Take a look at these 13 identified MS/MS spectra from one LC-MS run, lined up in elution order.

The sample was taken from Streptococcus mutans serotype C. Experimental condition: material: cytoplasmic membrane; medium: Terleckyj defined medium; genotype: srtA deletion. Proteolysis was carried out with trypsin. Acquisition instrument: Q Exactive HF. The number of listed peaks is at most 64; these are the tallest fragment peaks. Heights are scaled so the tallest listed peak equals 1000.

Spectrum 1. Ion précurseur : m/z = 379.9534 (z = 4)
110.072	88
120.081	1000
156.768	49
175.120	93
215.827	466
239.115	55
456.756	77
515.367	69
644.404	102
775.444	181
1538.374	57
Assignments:
175.120,y1
515.367,y4
644.404,y5
775.444,y6
456.756,y7^2+
239.115,int. TH
110.072,imm H
120.081,imm F
Candidates: {"FNELTHMEVLKR": "90%"}

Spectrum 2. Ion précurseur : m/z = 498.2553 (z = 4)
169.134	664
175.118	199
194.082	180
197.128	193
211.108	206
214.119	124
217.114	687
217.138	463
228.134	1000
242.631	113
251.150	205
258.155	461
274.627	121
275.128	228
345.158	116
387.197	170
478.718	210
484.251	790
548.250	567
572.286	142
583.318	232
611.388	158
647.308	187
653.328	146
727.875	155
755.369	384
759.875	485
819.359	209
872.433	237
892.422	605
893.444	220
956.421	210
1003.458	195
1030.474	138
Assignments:
175.118,y1
548.250,y4
274.627,y4^2+
647.308,y5
819.359,y7
956.421,y8
478.718,y8^2+
653.328,y11^2+
759.875,y14^2+
228.134,b2
258.155,y2-CH4SO
387.197,y3-CH4SO
484.251,y4-CH4SO
242.631,y4-CH4SO^2+
583.318,y5-CH4SO
755.369,y7-CH4SO
892.422,y8-CH4SO
727.875,y14-CH4SO^2+
211.108,b2-NH3
214.119,int. GGV
345.158,int. MGGV
Candidates: {"VQIMGGVVLHHGDVPEM[Oxidation]R": "90%"}

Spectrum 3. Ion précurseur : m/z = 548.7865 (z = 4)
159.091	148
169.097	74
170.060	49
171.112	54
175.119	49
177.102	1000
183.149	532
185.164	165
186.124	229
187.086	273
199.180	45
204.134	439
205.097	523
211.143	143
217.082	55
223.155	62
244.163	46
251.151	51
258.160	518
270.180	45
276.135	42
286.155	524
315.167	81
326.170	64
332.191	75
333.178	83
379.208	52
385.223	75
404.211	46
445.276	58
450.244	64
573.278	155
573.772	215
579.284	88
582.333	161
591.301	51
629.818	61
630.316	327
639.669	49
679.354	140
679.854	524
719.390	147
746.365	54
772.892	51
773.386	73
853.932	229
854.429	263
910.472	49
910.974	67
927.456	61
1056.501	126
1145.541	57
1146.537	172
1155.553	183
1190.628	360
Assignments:
332.191,y3
445.276,y4
582.333,y5
719.390,y6
1190.628,y10
853.932,y15^2+
910.472,y16^2+
639.669,y17^3+
205.097,b2
276.135,b3
315.167,y3-NH3
187.086,b2-H2O
177.102,a2
326.170,int. PID
854.429,y15^2+ M+1
910.974,y16^2+ M+1
Candidates: {"GFAPIDESGKPFNLHHIGQK": "90%"}

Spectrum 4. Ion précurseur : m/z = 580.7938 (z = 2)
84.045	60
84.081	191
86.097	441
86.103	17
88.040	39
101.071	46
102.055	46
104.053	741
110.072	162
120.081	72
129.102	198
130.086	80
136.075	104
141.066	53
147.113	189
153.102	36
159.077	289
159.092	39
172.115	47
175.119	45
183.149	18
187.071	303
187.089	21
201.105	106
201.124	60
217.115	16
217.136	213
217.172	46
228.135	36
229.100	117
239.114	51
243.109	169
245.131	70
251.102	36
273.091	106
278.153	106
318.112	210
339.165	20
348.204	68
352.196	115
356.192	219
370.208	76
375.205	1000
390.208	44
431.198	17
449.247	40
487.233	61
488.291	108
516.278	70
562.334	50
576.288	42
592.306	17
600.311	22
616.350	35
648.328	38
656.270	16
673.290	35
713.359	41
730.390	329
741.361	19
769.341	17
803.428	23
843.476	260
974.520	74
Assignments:
147.113,y1
278.153,y2
375.205,y3
488.291,y4
616.350,y5
730.390,y6
843.476,y7
974.520,y8
187.071,b2
318.112,b3
431.198,b4
673.290,b6
129.102,y1-H2O
130.086,y1-NH3
713.359,y6-NH3
656.270,b6-NH3
88.040,a1
159.077,a2
201.105,int. PM-CO
217.136,int. ML-CO
228.135,int. LN
229.100,int. PM
243.109,int. NQ
245.131,int. ML
356.192,int. LNQ
487.233,int. MLNQ
84.045,imm Q-NH3
84.081,imm K-NH3
86.097,imm L/I
101.071,imm Q
104.053,imm M
Candidates: {"DAMLNQIPMK": "99%"}

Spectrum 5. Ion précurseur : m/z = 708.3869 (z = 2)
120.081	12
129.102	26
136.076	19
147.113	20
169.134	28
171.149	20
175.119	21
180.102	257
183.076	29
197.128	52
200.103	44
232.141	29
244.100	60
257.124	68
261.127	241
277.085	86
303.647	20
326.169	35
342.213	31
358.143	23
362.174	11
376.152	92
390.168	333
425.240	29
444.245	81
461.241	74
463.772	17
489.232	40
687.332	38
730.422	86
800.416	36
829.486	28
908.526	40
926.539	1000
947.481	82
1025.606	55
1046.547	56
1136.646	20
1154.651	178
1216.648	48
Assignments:
147.113,y1
444.245,y4
687.332,y6
800.416,y7
947.481,y8
1046.547,y9
1216.648,y11
200.103,b2
257.124,b3
129.102,y1-H2O
183.076,b2-NH3
120.081,imm F
Candidates: {"AQGLVFINEPEAK": "90%"}
Looks chimeric with: IM[Oxidation]EVPVGQSLIGR [z=2] - y1 175.119, y2 232.141, b2 261.127, b3 390.168, y7 730.422, y8 829.486, y9 926.539, y10 1025.606, y11 1154.651

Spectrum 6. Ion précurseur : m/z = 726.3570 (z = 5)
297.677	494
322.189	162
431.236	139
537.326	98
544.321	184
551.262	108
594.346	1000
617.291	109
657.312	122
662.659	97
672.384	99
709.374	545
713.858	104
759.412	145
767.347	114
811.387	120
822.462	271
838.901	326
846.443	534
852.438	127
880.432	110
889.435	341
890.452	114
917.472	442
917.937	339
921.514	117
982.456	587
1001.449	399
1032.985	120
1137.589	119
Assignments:
537.326,y4
594.346,y5
297.677,y5^2+
709.374,y6
822.462,y7
921.514,y8
322.189,b3
551.262,b5
811.387,b22^3+
767.347,b7-H2O
880.432,b8-H2O
1137.589,b10-H2O
Candidates: {"ALHDNFSIKEGLM[Oxidation]TTIHAYTGDQM[Oxidation]VLDGPHRK": "90%"}

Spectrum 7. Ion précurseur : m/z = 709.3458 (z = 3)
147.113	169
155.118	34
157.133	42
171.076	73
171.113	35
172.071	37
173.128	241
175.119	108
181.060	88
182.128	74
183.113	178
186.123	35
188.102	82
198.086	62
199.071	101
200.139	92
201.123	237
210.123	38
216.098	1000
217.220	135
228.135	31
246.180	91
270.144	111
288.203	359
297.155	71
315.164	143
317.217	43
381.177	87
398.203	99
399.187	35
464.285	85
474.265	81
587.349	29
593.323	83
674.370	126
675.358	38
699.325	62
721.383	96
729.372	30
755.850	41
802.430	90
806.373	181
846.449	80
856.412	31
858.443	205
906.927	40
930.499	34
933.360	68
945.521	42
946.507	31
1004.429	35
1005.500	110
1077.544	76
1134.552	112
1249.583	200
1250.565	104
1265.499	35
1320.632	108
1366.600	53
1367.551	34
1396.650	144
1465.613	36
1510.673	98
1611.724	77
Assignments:
147.113,y1
246.180,y2
317.217,y3
464.285,y4
593.323,y5
721.383,y6
858.443,y7
1005.500,y8
1134.552,y9
1249.583,y10
1396.650,y11
1510.673,y12
755.850,y12^2+
1611.724,y13
806.373,y13^2+
216.098,b2
315.164,b3
198.086,b2-H2O
199.071,b2-NH3
297.155,b3-H2O
398.203,b4-H2O
399.187,b4-NH3
1250.565,b11-H2O
188.102,a2
171.113,int. AV
173.128,int. VT-CO
183.113,int. VT-H2O
201.123,int. VT
Candidates: {"TNVTVTNFDEFHQEFAVK": "99%"}

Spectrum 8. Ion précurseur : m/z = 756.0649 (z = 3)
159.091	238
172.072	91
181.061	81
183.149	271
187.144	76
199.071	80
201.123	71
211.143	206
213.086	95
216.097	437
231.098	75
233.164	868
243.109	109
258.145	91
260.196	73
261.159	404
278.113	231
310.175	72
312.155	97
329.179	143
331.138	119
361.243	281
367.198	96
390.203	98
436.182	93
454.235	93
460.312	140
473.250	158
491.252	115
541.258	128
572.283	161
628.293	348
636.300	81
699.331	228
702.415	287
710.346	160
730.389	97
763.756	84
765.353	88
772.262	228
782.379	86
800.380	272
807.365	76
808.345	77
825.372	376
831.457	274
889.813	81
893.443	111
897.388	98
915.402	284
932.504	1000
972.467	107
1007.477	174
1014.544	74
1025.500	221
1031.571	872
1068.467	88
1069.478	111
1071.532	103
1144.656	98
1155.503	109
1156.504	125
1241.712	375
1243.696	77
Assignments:
260.196,y2
361.243,y3
460.312,y4
702.415,y6
831.457,y7
932.504,y8
1031.571,y9
1144.656,y10
1241.712,y11
261.159,b2
390.203,b3
491.252,b4
1025.500,b9
1014.544,y9-NH3
893.443,b8-H2O
1007.477,b9-H2O
233.164,a2
183.149,int. PL-CO
201.123,int. TV
211.143,int. PL
213.086,int. ET-H2O
231.098,int. ET
243.109,int. NQ
258.145,int. TVG
278.113,int. YN
329.179,int. QVT
436.182,int. GTYN
Candidates: {"FIETVGTYNPLVTENQVTLK": "90%"}

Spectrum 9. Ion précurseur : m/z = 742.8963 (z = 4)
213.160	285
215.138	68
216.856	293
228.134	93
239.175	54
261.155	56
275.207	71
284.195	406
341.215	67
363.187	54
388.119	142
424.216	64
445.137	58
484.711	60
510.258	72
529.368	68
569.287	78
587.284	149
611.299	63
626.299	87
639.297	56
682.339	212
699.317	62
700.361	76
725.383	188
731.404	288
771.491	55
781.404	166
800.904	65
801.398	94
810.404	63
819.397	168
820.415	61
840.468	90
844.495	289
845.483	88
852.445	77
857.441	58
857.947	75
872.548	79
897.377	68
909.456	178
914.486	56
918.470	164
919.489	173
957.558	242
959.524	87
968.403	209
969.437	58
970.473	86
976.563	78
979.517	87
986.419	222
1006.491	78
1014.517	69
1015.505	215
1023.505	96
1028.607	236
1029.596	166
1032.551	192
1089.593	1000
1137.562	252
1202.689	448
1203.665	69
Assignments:
275.207,y2
731.404,y6
844.495,y7
957.558,y8
1028.607,y9
840.468,y16^2+
919.489,y26^3+
213.160,b2
1006.491,b20^2+
611.299,b6-CH4SO
Candidates: {"VLEEM[Oxidation]GLETIGTHGTTAALALLNDQVKK": "90%"}
Looks chimeric with: GKTYAFPFGIESQVLYYNK [z=3] - y2 261.155, y3 424.216, y4 587.284, y5 700.361, y8 1014.517

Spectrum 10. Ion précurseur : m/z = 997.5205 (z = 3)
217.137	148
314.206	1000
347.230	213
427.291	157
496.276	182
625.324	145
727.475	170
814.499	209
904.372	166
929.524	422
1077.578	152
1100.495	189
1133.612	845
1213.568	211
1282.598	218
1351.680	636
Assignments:
347.230,y3
727.475,y7
814.499,y8
929.524,y9
1133.612,y11
1351.680,y13
314.206,b3
427.291,b4
Candidates: {"TVILPM[Oxidation]SEKGEEPVISMGFDSPLAVLSK": "85%"}

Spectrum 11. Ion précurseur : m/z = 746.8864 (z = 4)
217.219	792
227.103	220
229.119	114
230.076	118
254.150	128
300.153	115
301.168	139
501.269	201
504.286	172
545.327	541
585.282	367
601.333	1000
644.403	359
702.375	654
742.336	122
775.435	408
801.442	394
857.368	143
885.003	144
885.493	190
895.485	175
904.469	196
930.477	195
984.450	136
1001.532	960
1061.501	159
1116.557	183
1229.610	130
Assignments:
545.327,y5
775.435,y7
1001.532,y9
501.269,y9^2+
1116.557,y10
895.485,b9
254.150,b3-H2O
300.153,int. ALD
585.282,int. PTSALD
Candidates: {"ALSVNPEAILFDEPTSALDPEMVGEVLK": "90%"}

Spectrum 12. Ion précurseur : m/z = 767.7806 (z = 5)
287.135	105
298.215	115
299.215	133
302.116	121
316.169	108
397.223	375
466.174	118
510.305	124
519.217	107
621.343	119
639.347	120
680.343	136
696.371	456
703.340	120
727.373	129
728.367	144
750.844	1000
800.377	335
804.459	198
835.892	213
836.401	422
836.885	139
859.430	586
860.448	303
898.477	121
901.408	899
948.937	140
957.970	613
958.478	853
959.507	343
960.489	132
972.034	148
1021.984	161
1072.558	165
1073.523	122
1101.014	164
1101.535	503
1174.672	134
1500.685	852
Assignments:
680.343,y5
1500.685,y12
750.844,y12^2+
800.377,y13^2+
835.892,y14^2+
901.408,y15^2+
957.970,y16^2+
1021.984,y18^2+
1101.014,y20^2+
639.347,b5
1101.535,b9
948.937,y16-H2O^2+
621.343,b5-H2O
287.135,int. GTGA
316.169,int. AIM
397.223,int. PIW
510.305,int. IPIW
696.371,int. PIWIAD
958.478,y16^2+ M+1
Candidates: {"EIPIWIADYVLASYGTGAIMAVPAHDERDWEFAK": "90%"}

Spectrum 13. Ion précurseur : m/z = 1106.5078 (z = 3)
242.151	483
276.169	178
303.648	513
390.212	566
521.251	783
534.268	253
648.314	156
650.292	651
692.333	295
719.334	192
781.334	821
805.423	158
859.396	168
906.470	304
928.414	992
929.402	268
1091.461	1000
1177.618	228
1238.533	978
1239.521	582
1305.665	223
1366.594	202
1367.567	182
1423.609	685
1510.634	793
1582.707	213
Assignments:
276.169,y2
390.212,y3
521.251,y4
650.292,y5
781.334,y6
928.414,y7
1091.461,y8
1238.533,y9
1366.594,y10
1423.609,y11
1510.634,y12
242.151,b3
719.334,b7
859.396,b9-H2O
Candidates: {"AVAYENAGTIEFLLDEASGQFYFMEMNTR": "90%"}